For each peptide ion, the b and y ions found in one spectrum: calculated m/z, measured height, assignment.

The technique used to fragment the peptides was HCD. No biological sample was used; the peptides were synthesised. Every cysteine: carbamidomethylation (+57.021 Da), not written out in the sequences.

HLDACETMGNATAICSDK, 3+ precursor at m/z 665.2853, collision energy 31
147.113	999	y1
219.111	17	b4^2
251.150	239	b2
255.105	28	y4^2
262.140	287	y2
299.126	151	b5^2
349.172	209	y3
363.647	127	b6^2
366.177	171	b3
397.689	133	y7^2
414.171	83	b7^2
437.214	294	b4
508.202	121	b9^2
509.202	679	y4
597.245	248	b5
600.742	192	b11^2
622.286	453	y5
651.266	61	b12^2
693.324	422	y6
726.288	394	b6
794.371	713	y7
827.335	416	b7
865.408	167	y8
958.376	42	b8
979.451	91	y9
1015.397	85	b9
1036.473	254	y10
1129.440	16	b10
1167.513	80	y11

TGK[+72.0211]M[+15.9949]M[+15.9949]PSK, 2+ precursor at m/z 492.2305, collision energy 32
147.113	494	y1
159.076	999	b2
234.145	276	y2
331.198	595	y3
359.193	564	b3
413.196	518	y6^2
441.707	707	y7^2
478.233	86	y4
506.228	326	b4
625.268	500	y5
653.263	464	b5
825.384	217	y6
882.406	236	y7

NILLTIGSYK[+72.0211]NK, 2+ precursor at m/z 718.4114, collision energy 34
147.113	131	y1
228.134	999	b2
261.156	153	y2
341.218	679	b3
454.302	52	b4
461.272	265	y3
555.350	57	b5
624.335	127	y4
711.367	176	y5
768.389	758	y6
881.473	329	y7
982.520	641	y8
1095.604	441	y9
1208.688	341	y10

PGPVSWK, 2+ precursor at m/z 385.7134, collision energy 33
147.113	737	y1
155.081	726	b2
252.134	74	b3
308.676	397	y5^2
333.192	679	y2
351.203	88	b4
420.224	967	y3
519.293	276	y4
616.345	451	y5
673.367	999	y6

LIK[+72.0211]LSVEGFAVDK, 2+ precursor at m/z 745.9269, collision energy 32
147.113	732	y1
227.175	100	b2
262.140	316	y2
361.208	65	y3
383.193	32	y7^2
427.292	999	b3
432.245	152	y4
530.308	41	b9^2
540.376	19	b4
579.314	82	y5
627.408	53	b5
636.335	422	y6
726.476	9	b6
765.378	201	y7
864.446	96	y8
951.478	765	y9
1064.562	906	y10
1264.678	458	y11

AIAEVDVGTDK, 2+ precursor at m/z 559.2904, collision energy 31
147.113	287	y1
185.128	692	b2
256.166	138	b3
262.140	71	y2
363.187	76	y3
385.208	239	b4
420.209	242	y4
467.230	52	y9^2
484.277	11	b5
519.277	203	y5
523.772	16	y10^2
634.304	316	y6
733.373	305	y7
862.415	215	y8
933.452	999	y9
1046.536	5	y10

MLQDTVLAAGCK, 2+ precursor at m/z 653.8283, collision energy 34
147.113	528	y1
245.132	460	b2
307.143	182	y2
364.165	558	y3
435.202	622	y4
506.239	999	y5
619.323	722	y6
718.392	395	y7
819.439	300	y8
934.466	653	y9
1062.525	541	y10